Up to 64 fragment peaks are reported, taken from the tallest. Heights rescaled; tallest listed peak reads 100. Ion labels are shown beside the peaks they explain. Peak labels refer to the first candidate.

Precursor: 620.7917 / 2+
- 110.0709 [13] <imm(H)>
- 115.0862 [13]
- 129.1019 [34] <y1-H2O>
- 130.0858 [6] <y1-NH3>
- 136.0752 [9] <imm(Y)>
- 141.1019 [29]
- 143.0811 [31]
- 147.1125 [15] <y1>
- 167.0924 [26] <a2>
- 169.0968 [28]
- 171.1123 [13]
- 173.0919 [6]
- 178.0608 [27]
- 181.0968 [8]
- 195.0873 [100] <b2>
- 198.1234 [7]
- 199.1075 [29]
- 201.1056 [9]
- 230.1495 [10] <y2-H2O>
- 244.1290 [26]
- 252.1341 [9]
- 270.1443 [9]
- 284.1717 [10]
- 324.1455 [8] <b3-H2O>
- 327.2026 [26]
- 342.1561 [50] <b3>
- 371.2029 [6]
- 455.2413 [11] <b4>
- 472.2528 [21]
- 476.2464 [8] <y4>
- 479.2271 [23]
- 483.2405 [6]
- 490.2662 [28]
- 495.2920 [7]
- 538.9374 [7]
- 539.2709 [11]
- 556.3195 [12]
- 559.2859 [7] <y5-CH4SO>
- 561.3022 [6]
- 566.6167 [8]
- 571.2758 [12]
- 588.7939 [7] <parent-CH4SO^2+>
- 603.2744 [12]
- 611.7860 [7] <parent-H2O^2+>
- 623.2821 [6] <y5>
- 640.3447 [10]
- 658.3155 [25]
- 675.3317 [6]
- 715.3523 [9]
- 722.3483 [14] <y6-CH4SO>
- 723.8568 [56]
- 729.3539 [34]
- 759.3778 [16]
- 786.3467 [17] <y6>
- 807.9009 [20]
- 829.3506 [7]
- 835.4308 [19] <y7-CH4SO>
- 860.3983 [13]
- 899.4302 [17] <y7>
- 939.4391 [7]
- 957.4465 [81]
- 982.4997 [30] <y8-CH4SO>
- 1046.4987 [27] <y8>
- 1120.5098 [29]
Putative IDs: {"GHFLYM(ox)NNTK": 0.99}
Modifications: oxidation on M6
Elemental formula: C55H81N15O16S
Calculated monoisotopic mass: 1239.5706 Da
Error: -1.4 ppm
Likely also present: AATPAPTKYPMAGETSHK (3+, m/z 619.98): b2 143.0811, b3 244.1290, y2 284.1717, y3 371.2029, y4 472.2528, y6 658.3155, y7 729.3539, y8 860.3983, y9 957.4465, y10 1120.5098

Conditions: Species of origin: Prevotella intermedia ATCC 25611 = DSM 20706. Cells lysed and fractionated; SDS-PAGE into 12 gel segments, in-gel trypsin digestion; Dionex UHPLC with Orbitrap Fusion Lumos, FAIMS, HCD/CID/ETD/EThcD. Experimental condition: strain: ATCC 25611. The protease here was trypsin. The peptides were measured on Orbitrap Fusion Lumos.